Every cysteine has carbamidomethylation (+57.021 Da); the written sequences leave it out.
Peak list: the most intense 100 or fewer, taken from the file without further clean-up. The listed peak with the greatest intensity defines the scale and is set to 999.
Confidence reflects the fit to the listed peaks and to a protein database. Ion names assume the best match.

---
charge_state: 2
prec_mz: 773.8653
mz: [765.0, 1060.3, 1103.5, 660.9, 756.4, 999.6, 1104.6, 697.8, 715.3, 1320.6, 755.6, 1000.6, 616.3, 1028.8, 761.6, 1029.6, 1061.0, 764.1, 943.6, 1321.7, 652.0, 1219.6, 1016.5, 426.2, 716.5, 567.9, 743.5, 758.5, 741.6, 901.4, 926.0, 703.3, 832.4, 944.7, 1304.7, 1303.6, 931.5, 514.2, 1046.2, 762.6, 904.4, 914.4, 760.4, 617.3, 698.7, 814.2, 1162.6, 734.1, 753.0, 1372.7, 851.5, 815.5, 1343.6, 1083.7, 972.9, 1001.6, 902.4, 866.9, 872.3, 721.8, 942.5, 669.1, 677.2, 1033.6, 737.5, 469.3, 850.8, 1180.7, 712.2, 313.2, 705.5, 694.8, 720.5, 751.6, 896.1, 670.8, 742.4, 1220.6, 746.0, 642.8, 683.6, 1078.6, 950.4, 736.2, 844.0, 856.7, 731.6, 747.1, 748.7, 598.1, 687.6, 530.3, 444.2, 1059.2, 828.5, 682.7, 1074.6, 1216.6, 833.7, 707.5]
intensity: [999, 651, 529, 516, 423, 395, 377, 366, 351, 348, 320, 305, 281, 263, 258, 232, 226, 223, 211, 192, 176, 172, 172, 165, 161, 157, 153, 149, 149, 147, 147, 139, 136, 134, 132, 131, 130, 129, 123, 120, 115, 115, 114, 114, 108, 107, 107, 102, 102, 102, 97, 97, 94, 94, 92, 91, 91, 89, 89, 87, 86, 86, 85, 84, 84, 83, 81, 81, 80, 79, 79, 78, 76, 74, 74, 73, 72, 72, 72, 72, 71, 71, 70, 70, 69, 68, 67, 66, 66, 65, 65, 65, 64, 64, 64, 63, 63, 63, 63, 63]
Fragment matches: 313.2: b(3)-H2O; 426.2: b(4)-H2O; 444.2: b(4); 469.3: y(3); 514.2: b(5)-NH3; 598.1: y(4)-H2O; 616.3: y(4); 617.3: y(4) isotope; 715.3: y(5); 716.5: y(5) isotope; 765.0: prec-H2O++; 814.2: y(6) or b(8)-H2O; 832.4: b(8); 901.4: y(7); 902.4: y(7) isotope; 914.4: b(9)-NH3; 931.5: b(9); 1016.5: y(8); 1078.6: b(10); 1103.5: y(9); 1104.6: y(9) isotope; 1216.6: y(10); 1303.6: y(11); 1304.7: y(11) isotope; 1372.7: b(12)
Interpretation: DQSISDSVVM[Oxidation]FFR 99%
Mods: oxidation on M10; Calculated mass: 1545.7133 Da; Error: +1.7 ppm; Backbone bonds with an ion: 9 of 12; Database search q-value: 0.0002; Source protein: Ubiquitin thioesterase (KP509_39G058900, A0A8T2Q1W9); Neutral mass: 1545.716 Da

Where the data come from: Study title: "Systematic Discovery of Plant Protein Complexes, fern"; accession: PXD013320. The sample was obtained from Ceratopteris richardii. Recorded for this sample: run type: fraction series; material: frond extract; extract: native extract, size exclusion chromatography. Digestion was done with trypsin. For these measurements the instrument was Orbitrap Fusion. Fragment tolerance: 0.5 m/z.